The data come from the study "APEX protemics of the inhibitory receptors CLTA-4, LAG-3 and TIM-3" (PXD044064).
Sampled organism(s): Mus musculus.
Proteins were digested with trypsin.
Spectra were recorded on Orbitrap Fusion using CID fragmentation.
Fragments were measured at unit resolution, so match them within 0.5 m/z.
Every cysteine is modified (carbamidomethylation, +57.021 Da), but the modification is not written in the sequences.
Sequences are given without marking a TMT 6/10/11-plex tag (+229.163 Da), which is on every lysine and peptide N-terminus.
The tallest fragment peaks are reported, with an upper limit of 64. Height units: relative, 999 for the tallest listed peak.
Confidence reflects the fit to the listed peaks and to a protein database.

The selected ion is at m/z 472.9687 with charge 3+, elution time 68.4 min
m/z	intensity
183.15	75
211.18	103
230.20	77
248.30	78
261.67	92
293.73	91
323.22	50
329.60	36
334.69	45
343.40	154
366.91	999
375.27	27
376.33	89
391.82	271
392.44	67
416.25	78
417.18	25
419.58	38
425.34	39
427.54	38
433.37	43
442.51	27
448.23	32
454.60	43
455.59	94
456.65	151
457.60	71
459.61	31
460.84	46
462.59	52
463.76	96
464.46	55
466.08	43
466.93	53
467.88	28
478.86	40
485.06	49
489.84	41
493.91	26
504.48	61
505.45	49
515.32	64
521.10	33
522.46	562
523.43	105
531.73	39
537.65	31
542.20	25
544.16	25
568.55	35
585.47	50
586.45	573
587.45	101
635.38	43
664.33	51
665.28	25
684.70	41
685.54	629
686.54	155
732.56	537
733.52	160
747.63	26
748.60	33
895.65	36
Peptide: VRTVLNEK
Confidence: 0.50
Assignments: 293.73 b_3(2+), 343.40 b_4(2+), 366.91 y_4(2+), 376.33 y_1, 456.65 b_6(2+), 586.45 b_3, 587.45 b_3 M+1, 685.54 b_4, 686.54 b_4 M+1, 732.56 y_4, 733.52 y_4 M+1